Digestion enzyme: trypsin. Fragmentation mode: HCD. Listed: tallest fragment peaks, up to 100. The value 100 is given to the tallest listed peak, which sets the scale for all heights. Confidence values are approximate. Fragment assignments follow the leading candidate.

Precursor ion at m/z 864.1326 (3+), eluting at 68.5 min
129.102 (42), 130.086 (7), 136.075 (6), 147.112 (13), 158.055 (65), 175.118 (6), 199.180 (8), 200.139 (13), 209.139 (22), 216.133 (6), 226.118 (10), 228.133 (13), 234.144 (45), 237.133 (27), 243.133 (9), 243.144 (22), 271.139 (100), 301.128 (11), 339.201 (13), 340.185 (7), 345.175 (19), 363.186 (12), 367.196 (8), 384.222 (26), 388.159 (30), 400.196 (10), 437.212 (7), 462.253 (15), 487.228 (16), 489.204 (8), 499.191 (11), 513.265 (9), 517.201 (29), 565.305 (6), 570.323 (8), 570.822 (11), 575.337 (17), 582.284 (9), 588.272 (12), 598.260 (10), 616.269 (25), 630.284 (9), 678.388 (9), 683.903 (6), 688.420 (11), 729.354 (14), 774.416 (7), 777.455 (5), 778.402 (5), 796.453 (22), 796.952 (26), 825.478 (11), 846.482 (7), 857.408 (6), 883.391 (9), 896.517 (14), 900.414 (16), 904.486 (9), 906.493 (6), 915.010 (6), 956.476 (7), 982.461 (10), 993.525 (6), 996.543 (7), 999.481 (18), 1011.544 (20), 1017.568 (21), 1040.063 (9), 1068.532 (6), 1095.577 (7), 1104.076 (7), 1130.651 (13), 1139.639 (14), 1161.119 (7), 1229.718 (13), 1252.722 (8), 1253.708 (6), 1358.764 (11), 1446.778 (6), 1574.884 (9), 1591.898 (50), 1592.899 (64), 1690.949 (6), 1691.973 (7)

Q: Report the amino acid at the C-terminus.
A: That is lysine (K).

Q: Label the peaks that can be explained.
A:
mz,ion
147.112,y1 +K
234.144,y2 +S
363.186,y3 +E
462.253,y4 +V
575.337,y5 +L
688.420,y6 +L
825.478,y7 +H
896.517,y8 +A
1011.544,y9 +D
1139.639,y10 +K
570.323,y10²⁺
1252.722,y11 +I
1591.898,y14 +PEL
796.453,y14²⁺
1104.076,y19²⁺
158.055,b1 +(+43.01)-N
271.139,b2 +L
384.222,b3 +L
513.265,b4 +E
900.414,b7 +SYH
999.481,b8 +V
129.102,y1-H2O
130.086,y1-NH3
216.133,y2-H2O
345.175,y3-H2O
993.525,y9-H2O
1574.884,y14-NH3
1095.577,y19-NH3²⁺
367.196,b3-NH3
582.284,b5-H2O
883.391,b7-NH3
982.461,b8-NH3
243.144,a2
209.139,int(HV-CO)
237.133,int(HV)
243.133,int(LE)
301.128,int(YH)
340.185,int(PEL)
388.159,int(SYH)
400.196,int(YHV)
437.212,int(DAHL)
487.228,int(SYHV)
517.201,int(ESYH)
136.075,Y immonium
570.822,y10²⁺ iso1
796.952,y14²⁺ iso1
1592.899,y14 iso1

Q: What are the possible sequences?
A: (+43.01)-NLLESYHVPELIKDAHLLVESK
How sure: confident, 99%

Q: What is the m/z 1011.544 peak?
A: The signal at m/z 1011.544 corresponds to y9, namely the last 9 residues (DAHLLVESK), charge 1+.